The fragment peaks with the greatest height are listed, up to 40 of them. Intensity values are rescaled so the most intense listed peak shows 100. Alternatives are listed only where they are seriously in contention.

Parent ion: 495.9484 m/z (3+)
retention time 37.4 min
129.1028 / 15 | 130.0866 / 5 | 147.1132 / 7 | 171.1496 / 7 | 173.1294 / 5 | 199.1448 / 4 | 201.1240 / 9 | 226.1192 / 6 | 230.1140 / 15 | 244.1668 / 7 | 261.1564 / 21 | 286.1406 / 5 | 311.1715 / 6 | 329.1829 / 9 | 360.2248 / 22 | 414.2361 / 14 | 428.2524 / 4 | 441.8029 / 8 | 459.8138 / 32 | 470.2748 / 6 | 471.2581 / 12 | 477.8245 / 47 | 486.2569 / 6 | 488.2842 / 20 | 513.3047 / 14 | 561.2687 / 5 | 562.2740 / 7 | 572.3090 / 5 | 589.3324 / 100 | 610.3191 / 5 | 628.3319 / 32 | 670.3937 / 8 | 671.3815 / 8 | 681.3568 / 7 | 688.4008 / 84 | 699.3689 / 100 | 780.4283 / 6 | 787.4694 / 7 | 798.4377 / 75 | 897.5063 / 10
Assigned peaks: {"147.1132": "y1 +K", "261.1564": "y2 +N", "360.2248": "y3 +V", "488.2842": "y4 +Q", "589.3324": "y5 +T", "688.4008": "y6 +V", "787.4694": "y7 +V", "414.2361": "b4", "513.3047": "b5 +V", "628.3319": "b6 +D", "699.3689": "b7 +A", "798.4377": "b8 +V", "897.5063": "b9 +V", "129.1028": "y1-H2O", "130.0866": "y1-NH3", "470.2748": "y4-H2O", "471.2581": "y4-NH3", "572.3090": "y5-NH3", "670.3937": "y6-H2O", "610.3191": "b6-H2O", "681.3568": "b7-H2O", "780.4283": "b8-H2O", "171.1496": "int(VV-CO)", "173.1294": "int(VT-CO)", "199.1448": "int(VV)", "201.1240": "int(VT)", "230.1140": "int(TQ)", "286.1406": "int(GEV)", "311.1715": "int(VTQ-H2O)", "329.1829": "int(VTQ)", "428.2524": "int(VVTQ)"}
First choice: KGEVVDAVVTQVNK, 99%
Mods: none | Formula: C64H112N18O22 | Monoisotopic mass: 1484.8199 Da | Protein: DNA-directed RNA polymerase II subunit RPB7 (POLR2G, P62487) | Location: 81-94 | Order not shown by the fragments: K1-V4

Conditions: Sample from Homo sapiens. Tandem mass spectra were obtained by HCD.